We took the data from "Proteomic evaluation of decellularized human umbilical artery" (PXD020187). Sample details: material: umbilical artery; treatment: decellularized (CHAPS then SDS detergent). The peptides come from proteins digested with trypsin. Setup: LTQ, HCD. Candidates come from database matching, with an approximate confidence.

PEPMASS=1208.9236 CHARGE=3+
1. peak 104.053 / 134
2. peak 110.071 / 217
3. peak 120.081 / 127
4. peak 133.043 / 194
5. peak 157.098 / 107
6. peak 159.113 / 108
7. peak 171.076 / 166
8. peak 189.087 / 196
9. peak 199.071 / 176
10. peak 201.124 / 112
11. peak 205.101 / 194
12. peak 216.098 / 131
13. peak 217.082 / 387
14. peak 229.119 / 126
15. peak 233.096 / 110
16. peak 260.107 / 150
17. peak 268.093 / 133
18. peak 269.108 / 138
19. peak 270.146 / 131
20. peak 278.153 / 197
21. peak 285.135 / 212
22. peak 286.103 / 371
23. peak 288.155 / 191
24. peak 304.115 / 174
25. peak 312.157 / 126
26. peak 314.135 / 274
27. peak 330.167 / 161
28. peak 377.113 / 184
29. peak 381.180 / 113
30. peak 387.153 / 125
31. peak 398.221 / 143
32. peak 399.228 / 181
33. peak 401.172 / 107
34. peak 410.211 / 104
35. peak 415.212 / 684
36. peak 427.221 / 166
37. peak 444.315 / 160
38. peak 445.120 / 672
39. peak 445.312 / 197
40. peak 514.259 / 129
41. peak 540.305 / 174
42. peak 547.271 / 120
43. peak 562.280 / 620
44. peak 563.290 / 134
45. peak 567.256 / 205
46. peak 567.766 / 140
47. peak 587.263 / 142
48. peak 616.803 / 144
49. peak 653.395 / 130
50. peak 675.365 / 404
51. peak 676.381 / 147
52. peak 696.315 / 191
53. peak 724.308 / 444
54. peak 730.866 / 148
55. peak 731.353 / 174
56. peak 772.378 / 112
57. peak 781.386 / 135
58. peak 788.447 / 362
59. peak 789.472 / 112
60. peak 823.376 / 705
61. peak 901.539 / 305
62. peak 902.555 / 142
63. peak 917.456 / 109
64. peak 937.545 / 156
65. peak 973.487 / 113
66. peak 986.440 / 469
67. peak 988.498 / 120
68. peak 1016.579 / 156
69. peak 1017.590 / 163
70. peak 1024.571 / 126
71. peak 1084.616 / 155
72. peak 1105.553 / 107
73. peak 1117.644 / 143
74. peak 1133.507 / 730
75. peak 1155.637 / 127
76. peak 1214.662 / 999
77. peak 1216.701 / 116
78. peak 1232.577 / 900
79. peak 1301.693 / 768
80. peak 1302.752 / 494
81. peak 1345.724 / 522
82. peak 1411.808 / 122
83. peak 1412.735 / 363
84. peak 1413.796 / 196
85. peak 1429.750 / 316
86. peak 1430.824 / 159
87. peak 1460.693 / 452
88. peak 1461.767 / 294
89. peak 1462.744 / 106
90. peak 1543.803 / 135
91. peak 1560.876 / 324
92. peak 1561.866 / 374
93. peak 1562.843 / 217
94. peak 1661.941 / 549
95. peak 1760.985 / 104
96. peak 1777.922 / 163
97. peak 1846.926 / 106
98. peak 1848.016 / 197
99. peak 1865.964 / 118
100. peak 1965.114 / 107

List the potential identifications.
TDC(+57.02)PIHVYFVLDTSESVTMQSPTDILLFHMK
Reliability: almost certain
Not ruled out: none

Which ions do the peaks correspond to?
m/z 104.053: immonium M
m/z 110.071: immonium H
m/z 120.081: immonium F
m/z 133.043: immonium C(cam)
m/z 189.087: a2+
m/z 199.071: b2-H2O+
m/z 201.124: int. VT
m/z 205.101: int. TM-CO
m/z 216.098: int. QS
m/z 217.082: b2+
m/z 229.119: int. LD
m/z 233.096: int. TM
m/z 260.107: int. MQ
m/z 269.108: int. HM
m/z 270.146: int. SVT-H2O
m/z 278.153: y2+
m/z 285.135: int. FH
m/z 286.103: int. DTS-H2O
m/z 288.155: int. SVT
m/z 304.115: int. DTS
m/z 312.157: int. LDT-H2O
m/z 314.135: int. PTD
m/z 330.167: int. LDT
m/z 377.113: b3+
m/z 398.221: int. LFH
m/z 401.172: int. SPTD
m/z 410.211: int. VYF
m/z 415.212: y3+
m/z 427.221: int. PTDI
m/z 540.305: int. PTDIL
m/z 547.271: int. HVYF
m/z 562.280: y4+
m/z 563.290: y4+ iso1
m/z 567.256: b9++
m/z 567.766: b9++ iso1
m/z 653.395: int. PTDILL
m/z 675.365: y5+
m/z 696.315: a6+
m/z 724.308: b6+
m/z 788.447: y6+
m/z 823.376: b7+
m/z 901.539: y7+
m/z 902.555: y7+ iso1
m/z 986.440: b8+
m/z 1133.507: b9+
m/z 1214.662: y10+
m/z 1232.577: b10+
m/z 1301.693: y11+
m/z 1412.735: y12-NH3+
m/z 1429.750: y12+
m/z 1460.693: b12+

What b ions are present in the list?
b2, b3, b6, b7, b8, b9, b10 and b12.